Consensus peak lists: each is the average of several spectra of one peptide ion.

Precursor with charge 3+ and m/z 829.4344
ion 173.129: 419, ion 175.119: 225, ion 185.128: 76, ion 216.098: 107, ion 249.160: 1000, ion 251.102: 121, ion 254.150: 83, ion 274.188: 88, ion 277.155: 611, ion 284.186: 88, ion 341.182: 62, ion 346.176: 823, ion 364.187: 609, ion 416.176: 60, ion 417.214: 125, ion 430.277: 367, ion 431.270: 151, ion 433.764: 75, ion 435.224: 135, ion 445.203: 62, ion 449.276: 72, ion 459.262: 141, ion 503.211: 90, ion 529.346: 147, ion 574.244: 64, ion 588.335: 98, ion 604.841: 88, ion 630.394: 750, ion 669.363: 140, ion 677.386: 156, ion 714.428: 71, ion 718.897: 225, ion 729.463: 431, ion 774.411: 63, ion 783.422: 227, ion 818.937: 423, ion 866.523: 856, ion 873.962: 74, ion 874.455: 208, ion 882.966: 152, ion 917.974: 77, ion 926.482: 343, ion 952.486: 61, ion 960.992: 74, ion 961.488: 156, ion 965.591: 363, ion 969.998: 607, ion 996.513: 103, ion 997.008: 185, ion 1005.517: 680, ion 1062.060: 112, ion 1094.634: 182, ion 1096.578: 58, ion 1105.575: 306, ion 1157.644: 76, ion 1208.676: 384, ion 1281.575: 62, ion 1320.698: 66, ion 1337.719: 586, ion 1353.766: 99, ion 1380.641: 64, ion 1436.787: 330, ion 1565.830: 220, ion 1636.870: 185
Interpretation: LYSIASSQAEVENEVHVTVGVVR [secure, 99%]
Formula: C108H176N30O37 | Explained intensity: 87% | Backbone bonds with an ion: 20 of 22 | Protein: Sulfite reductase [NADPH] flavoprotein alpha-component (cysJ, P38038) | Protein positions: 387-409 | Species: Escherichia coli | Residues the ladder does not order: L1-Y2, G20-V21
Fragment matches: {"y1": 175.119, "int(IA)": 185.128, "int(SQ)": 216.098, "a2": 249.160, "int(YS)": 251.102, "y2": 274.188, "b2": 277.155, "b3-H2O": 346.176, "b3": 364.187, "int(SQAE)": 416.176, "y4": 430.277, "y8²⁺": 433.764, "int(YSIA)": 435.224, "b4-H2O": 459.262, "y5": 529.346, "y11²⁺": 604.841, "y6": 630.394, "y12²⁺": 669.363, "y13²⁺": 718.897, "y7": 729.463, "y14-H2O²⁺": 774.411, "y14²⁺": 783.422, "y15²⁺": 818.937, "y8": 866.523, "y16-H2O²⁺": 873.962, "y16-NH3²⁺": 874.455, "y16²⁺": 882.966, "y17-NH3²⁺": 917.974, "y17²⁺": 926.482, "y18-H2O²⁺": 960.992, "y18-NH3²⁺": 961.488, "y9": 965.591, "y18²⁺": 969.998, "y19-H2O²⁺": 996.513, "y19-NH3²⁺": 997.008, "y19²⁺": 1005.517, "y20²⁺": 1062.060, "y10": 1094.634, "y21-H2O²⁺": 1096.578, "y21²⁺": 1105.575, "y11": 1208.676, "y12-NH3": 1320.698, "y12": 1337.719, "y13": 1436.787, "y14": 1565.830, "y15": 1636.870}

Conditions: Source organism: Escherichia coli. MS2 fragmentation method: HCD.